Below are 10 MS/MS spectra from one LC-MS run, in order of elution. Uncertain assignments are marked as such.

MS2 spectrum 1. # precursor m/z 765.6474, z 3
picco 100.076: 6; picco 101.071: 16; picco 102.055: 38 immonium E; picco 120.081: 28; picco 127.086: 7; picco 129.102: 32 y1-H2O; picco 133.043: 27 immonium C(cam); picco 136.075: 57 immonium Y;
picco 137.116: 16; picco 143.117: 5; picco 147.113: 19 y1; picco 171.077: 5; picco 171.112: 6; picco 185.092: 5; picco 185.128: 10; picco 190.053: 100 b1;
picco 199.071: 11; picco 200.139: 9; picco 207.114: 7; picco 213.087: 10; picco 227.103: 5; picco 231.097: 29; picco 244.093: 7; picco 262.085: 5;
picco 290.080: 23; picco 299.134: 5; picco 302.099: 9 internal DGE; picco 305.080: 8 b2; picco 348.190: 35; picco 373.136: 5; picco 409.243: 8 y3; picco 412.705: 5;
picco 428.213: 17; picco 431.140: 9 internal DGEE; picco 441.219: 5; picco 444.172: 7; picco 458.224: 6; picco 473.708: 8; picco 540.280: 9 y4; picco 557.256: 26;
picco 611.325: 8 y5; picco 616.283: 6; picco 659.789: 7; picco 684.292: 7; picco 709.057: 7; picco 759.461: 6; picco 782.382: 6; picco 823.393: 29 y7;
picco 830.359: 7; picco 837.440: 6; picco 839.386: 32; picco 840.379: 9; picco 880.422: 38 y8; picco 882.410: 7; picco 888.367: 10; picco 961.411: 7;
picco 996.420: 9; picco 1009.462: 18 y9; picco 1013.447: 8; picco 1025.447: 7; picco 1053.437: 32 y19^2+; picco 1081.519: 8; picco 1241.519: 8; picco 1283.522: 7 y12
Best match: [Acetyl]-M[Oxidation]DGEEKTYGGC[Carbamidomethyl]EGPDAMYVK
Confidence: confident, 99%
Calculated monoisotopic mass: 2293.9177 Da
Intensity explained: 48%
Protein's organism: Homo sapiens

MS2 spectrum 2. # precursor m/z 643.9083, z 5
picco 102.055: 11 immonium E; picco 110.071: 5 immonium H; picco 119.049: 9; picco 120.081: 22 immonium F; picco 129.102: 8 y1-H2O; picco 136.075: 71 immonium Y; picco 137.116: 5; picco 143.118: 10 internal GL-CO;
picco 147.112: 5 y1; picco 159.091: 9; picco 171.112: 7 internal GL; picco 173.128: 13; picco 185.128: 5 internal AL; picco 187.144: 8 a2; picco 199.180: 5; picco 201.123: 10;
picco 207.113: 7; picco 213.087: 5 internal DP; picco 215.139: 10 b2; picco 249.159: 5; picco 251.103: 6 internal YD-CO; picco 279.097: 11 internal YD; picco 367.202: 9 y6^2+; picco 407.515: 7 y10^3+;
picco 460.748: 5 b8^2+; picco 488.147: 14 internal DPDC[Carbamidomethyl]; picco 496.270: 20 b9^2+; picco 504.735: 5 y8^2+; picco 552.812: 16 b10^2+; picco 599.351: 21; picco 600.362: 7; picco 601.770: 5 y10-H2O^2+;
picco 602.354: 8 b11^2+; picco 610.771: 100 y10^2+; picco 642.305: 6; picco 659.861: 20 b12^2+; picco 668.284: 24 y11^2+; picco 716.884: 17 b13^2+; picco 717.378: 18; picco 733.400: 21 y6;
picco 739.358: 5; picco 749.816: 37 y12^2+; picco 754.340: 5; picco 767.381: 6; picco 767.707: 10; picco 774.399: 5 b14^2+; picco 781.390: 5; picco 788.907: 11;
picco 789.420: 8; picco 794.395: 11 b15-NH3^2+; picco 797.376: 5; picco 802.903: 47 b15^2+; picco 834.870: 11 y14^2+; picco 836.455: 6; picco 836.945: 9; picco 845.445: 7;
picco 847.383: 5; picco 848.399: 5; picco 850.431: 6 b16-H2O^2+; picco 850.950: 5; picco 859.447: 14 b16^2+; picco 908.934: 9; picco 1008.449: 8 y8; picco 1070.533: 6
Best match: TLVRPSEHALVDNDGLYDPDC[Carbamidomethyl]DPEGRFK
Confidence: confident, 99%
Calculated monoisotopic mass: 3214.4989 Da
Intensity explained: 73%
Protein's organism: Homo sapiens

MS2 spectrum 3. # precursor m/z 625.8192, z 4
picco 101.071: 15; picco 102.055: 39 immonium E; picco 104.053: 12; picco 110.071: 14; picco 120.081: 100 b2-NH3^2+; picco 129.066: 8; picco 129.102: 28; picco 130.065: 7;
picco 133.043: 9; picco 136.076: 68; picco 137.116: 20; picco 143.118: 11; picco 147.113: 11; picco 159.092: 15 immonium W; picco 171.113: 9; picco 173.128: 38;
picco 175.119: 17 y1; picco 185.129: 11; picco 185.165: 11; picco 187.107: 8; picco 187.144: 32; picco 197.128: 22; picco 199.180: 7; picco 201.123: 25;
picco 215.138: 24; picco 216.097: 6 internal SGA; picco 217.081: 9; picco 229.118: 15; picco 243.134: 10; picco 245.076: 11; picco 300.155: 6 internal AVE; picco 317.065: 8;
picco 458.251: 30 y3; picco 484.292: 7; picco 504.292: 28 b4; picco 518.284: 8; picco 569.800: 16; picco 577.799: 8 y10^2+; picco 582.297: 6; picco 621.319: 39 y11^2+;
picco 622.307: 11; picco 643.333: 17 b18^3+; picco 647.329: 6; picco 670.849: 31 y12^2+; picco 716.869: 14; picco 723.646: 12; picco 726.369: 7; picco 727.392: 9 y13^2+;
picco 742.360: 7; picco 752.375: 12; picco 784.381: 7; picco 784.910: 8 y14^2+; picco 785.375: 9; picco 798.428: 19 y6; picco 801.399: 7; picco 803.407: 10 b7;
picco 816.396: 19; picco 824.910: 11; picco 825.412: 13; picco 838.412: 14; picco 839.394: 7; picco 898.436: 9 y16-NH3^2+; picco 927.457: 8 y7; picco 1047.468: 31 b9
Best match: RVTFPSDEDIVSGAVEPKDPWR
Confidence: confident, 99%
Calculated monoisotopic mass: 2499.2394 Da
Intensity explained: 40%
Protein's organism: Homo sapiens

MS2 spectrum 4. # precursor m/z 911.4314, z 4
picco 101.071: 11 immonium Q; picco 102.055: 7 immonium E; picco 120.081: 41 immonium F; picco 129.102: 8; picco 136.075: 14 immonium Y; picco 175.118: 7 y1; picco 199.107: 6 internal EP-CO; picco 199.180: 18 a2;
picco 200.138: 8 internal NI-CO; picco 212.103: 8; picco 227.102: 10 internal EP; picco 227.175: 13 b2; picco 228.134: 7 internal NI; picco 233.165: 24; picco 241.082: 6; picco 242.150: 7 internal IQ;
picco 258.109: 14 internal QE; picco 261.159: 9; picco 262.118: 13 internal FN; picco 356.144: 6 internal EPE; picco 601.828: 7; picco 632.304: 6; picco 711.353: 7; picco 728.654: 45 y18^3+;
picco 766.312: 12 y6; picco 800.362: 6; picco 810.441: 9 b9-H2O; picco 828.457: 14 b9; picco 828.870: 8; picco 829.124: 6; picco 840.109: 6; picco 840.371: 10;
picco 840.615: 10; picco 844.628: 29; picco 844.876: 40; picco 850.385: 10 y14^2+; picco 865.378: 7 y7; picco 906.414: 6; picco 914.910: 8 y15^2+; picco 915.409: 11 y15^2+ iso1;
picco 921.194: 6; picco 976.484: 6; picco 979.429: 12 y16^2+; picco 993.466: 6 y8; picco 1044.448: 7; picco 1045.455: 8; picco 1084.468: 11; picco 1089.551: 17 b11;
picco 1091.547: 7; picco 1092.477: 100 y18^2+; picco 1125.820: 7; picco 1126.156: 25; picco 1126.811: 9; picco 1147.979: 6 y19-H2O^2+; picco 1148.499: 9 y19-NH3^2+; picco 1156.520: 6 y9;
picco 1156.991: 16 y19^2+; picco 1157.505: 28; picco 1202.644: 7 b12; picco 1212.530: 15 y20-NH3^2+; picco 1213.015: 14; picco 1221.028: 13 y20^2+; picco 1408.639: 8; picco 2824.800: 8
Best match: LLGADSATVFNIQEPEEETANQEYKVSSC[Carbamidomethyl]EQR
Confidence: probable, 90%
Calculated monoisotopic mass: 3641.6791 Da
Intensity explained: 60%
Protein's organism: Homo sapiens

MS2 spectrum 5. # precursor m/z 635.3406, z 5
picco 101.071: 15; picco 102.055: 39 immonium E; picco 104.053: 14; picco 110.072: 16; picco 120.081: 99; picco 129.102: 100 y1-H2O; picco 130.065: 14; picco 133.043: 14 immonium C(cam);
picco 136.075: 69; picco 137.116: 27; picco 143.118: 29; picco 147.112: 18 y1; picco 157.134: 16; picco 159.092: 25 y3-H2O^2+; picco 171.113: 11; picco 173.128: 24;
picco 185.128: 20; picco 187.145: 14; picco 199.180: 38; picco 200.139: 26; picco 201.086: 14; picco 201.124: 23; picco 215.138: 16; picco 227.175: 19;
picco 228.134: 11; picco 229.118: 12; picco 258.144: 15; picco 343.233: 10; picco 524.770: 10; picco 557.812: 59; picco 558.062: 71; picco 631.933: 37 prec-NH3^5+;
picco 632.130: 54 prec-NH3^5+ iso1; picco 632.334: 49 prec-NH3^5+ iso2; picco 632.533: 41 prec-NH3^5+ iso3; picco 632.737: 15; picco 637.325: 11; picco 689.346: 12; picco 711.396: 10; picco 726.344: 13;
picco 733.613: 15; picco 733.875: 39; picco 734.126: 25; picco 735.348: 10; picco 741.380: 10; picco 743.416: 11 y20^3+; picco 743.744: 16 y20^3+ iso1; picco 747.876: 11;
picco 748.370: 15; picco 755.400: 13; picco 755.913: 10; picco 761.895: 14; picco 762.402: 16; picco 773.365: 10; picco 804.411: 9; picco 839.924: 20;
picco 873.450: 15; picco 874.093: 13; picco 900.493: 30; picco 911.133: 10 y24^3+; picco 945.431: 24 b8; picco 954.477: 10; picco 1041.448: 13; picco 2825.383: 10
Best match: KIAELC[Carbamidomethyl]DDPKERDDILRSLGEISALTSK
Confidence: possible, 60%
Lower-ranked matches: something unlisted [possible, 40%]

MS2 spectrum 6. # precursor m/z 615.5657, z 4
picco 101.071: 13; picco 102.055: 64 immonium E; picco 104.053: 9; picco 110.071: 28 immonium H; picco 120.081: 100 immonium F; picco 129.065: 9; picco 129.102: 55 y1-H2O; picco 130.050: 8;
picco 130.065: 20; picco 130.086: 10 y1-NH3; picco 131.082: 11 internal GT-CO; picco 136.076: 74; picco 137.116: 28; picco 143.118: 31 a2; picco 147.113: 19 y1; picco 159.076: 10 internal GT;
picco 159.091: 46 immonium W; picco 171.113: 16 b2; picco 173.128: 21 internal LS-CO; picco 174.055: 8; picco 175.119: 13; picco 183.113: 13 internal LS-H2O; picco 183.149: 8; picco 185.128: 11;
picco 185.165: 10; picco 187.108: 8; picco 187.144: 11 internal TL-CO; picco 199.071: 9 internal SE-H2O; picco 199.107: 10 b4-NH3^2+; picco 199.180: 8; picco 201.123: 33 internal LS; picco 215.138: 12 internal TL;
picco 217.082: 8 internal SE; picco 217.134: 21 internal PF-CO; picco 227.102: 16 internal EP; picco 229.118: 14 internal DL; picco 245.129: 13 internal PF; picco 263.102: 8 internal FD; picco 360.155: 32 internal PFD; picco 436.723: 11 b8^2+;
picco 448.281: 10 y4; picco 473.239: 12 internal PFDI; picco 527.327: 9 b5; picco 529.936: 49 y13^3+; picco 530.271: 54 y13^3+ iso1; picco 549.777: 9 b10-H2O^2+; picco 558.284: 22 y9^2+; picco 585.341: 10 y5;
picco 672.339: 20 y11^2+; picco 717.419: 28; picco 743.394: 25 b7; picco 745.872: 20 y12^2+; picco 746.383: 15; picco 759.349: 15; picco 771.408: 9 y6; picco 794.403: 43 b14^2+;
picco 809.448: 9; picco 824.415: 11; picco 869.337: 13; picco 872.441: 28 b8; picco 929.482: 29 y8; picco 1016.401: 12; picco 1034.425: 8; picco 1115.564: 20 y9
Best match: LGKDLSEEPFDIWGTWHSTLK
Confidence: confident, 99%
Calculated monoisotopic mass: 2458.2169 Da
Intensity explained: 75%
Protein's organism: Homo sapiens

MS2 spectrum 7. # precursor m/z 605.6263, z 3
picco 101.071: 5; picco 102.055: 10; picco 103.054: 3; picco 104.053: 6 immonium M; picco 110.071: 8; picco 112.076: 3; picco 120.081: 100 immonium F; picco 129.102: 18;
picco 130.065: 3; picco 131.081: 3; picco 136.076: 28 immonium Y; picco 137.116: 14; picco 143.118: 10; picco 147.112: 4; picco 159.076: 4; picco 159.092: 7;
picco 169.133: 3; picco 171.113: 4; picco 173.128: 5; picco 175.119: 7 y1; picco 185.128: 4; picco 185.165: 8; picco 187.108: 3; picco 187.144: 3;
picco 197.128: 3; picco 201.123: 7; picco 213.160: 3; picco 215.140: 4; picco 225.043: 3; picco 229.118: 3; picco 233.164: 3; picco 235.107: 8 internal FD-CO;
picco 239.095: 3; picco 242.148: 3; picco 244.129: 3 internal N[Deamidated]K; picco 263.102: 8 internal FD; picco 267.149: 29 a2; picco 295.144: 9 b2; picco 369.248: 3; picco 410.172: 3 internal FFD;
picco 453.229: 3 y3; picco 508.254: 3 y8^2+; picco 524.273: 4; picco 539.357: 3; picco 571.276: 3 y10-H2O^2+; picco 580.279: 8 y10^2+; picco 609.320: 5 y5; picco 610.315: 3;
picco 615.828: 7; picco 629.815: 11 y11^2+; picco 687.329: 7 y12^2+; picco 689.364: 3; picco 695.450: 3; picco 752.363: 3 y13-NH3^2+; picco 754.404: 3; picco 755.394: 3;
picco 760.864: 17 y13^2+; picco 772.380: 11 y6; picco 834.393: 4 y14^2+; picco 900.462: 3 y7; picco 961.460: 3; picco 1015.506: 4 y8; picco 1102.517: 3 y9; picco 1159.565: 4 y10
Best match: FFFDVGSN[Deamidated]KYGVFMR
Confidence: confident, 99%
Calculated monoisotopic mass: 1813.8498 Da
Intensity explained: 61%
Protein's organism: Homo sapiens

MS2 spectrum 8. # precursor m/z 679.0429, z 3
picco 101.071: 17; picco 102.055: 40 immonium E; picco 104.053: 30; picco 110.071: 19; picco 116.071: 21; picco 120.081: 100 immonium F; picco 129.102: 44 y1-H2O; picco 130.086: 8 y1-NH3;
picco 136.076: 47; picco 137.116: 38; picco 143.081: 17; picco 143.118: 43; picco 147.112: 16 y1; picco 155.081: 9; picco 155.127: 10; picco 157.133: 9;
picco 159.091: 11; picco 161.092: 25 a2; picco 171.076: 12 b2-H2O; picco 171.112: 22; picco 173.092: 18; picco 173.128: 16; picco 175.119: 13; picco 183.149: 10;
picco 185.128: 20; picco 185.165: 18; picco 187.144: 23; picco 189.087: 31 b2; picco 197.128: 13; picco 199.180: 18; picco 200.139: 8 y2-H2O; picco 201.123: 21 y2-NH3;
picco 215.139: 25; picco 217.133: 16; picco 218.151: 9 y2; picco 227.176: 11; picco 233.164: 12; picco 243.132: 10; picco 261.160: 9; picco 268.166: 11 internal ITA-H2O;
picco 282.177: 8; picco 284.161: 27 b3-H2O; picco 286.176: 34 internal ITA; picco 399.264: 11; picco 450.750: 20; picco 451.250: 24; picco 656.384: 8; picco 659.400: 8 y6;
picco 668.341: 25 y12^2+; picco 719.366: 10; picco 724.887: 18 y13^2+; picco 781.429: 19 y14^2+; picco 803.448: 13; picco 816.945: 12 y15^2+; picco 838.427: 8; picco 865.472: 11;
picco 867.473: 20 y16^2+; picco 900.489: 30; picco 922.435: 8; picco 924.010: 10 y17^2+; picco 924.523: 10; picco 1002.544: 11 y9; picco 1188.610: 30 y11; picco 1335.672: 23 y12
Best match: STITALLFGEDDLEALKAK
Confidence: confident, 99%
Calculated monoisotopic mass: 2034.0885 Da
Intensity explained: 45%
Protein's organism: Homo sapiens

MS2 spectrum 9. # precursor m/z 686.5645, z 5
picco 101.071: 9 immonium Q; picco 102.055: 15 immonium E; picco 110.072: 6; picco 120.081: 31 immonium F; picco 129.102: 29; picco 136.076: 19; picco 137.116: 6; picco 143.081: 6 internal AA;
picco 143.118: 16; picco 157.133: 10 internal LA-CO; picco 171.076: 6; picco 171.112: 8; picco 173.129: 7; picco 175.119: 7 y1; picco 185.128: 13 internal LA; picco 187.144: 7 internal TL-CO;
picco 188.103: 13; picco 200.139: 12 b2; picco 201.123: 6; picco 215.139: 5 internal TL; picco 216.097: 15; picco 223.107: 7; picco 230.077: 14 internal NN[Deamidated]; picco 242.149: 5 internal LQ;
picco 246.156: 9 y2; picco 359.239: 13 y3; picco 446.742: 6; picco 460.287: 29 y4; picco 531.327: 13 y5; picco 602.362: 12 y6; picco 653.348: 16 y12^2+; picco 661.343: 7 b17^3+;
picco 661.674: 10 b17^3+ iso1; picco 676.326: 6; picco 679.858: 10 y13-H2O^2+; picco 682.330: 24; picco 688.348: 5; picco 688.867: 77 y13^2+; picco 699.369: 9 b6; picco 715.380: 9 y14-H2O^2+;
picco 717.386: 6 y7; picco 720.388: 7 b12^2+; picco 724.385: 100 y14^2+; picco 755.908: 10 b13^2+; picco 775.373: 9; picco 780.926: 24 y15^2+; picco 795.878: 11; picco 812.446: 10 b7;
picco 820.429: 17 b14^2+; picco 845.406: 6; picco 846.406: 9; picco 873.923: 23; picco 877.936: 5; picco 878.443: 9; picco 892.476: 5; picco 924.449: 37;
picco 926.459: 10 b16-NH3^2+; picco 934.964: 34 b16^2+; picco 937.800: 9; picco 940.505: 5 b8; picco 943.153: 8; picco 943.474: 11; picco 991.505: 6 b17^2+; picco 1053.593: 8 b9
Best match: AKLQEEIQLKEEAENN[Deamidated]LAAFRADVDAATLAR
Confidence: possible, 50%
Lower-ranked matches: AKLQEEIQLKEEAEN[Deamidated]NLAAFRADVDAATLAR [possible, 45%]
Protein's organism: Homo sapiens

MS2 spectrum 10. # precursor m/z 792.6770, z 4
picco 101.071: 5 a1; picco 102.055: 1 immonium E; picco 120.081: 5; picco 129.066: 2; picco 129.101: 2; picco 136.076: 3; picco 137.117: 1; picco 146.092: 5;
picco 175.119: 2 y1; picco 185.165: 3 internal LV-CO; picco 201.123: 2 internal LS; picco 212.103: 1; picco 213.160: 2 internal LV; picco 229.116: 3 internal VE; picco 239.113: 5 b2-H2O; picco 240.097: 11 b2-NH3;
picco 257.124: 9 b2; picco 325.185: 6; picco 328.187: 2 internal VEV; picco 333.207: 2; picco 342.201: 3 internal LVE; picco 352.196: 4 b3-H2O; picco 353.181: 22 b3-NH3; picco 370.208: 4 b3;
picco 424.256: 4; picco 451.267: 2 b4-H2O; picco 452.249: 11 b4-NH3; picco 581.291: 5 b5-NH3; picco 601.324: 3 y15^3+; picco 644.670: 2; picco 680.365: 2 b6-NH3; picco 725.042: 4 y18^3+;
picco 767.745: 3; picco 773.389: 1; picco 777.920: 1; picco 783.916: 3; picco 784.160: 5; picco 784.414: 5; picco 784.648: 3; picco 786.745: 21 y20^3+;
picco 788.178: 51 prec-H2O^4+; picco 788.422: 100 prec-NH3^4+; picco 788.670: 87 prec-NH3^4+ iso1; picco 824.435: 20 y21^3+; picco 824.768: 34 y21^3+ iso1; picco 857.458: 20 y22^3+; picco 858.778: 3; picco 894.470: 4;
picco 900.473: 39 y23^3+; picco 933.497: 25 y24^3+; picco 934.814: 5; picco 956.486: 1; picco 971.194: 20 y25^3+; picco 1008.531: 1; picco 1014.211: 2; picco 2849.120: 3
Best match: QQLVEVIGQLEETLPERMREELSALTR
Confidence: probable, 90%
Calculated monoisotopic mass: 3166.6656 Da
Intensity explained: 88%
Protein's organism: Homo sapiens

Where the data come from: Species sampled: Homo sapiens. Conditions of this sample: material: prostate tissue (FFPE radical prostatectomy); extract: whole cell protein extract, SAX fractionated; method: Super-SILAC spike-in reference, Q Exactive. Protein cleavage by trypsin. These are HCD spectra.